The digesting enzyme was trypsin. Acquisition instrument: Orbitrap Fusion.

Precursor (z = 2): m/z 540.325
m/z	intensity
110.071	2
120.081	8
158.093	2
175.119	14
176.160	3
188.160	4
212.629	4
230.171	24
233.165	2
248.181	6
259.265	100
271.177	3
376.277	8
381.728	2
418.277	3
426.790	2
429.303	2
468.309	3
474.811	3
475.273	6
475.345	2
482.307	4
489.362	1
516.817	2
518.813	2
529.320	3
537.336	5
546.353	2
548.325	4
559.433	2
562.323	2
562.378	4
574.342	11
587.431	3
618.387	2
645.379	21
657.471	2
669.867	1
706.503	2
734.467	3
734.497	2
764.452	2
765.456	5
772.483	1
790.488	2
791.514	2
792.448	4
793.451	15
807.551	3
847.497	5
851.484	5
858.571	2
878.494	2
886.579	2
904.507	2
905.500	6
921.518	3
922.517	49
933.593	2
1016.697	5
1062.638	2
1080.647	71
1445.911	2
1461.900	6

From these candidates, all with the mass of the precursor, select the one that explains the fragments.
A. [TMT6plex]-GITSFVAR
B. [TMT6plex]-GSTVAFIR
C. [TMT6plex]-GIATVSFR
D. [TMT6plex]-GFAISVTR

Answer B: [TMT6plex]-GSTVAFIR. b and y ions matched: 2 for A, 5 for B, 2 for C and 3 for D.

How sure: firm, 99%
Annotation: intact tag at 230.171, b5 at 645.379, y1 at 175.119, b4 at 574.342, immonium F at 120.081, b3 at 475.273, b6 at 792.448, y2-NH3 at 271.177, y1-NH3 at 158.093, a6 at 764.452